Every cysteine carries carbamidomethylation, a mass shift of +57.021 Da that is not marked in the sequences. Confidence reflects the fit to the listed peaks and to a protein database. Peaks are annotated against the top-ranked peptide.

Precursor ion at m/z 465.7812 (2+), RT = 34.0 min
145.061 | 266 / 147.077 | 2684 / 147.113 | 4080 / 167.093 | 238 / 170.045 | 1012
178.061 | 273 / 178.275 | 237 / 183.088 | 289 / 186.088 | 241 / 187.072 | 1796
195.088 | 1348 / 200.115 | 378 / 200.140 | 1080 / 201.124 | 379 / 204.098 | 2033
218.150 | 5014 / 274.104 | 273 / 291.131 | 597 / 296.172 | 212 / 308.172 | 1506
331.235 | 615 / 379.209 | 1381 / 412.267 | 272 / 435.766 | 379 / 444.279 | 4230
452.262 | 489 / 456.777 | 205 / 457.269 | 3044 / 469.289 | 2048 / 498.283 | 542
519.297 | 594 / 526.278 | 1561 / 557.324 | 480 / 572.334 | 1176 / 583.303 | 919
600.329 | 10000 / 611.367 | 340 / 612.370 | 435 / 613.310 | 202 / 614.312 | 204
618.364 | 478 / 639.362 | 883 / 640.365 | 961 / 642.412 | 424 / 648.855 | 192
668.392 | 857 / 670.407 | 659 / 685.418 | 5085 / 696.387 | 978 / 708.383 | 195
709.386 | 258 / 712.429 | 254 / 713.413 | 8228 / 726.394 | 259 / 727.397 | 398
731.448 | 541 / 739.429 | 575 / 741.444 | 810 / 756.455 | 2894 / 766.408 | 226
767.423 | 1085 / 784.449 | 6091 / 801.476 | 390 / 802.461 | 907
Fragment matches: 147.113 y1, 218.150 y2, 331.235 y3, 519.297 y5, 618.364 y6, 731.448 y7, 200.115 b1, 412.267 b3, 469.289 b4, 600.329 b5, 713.413 b6, 784.449 b7, 200.140 y2-H2O, 201.124 y2-NH3, 296.172 b2-NH3, 452.262 b4-NH3, 583.303 b5-NH3, 696.387 b6-NH3, 767.423 b7-NH3, 572.334 a5, 685.418 a6, 756.455 a7, 456.777 precursor-H2O++, 457.269 precursor-NH3++
Best candidate: (+43.01)-RIVGMIAK
Est. probability: 90%
Molecular formula: C40H75N13O10S; Monoisotopic mass: 929.5481 Da; Precursor error: -0.2 ppm; Explained intensity: 64%; Bonds covered: 7 of 7; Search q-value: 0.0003; Residues the ladder does not order: none

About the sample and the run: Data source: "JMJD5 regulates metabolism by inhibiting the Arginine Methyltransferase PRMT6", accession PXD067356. Organisms in this study: Homo sapiens and Mus musculus. Recorded for this sample: genotype: JMJD5 wild type. Cleavage enzyme: trypsin. Instrument: Orbitrap Fusion Lumos (fragmentation by HCD).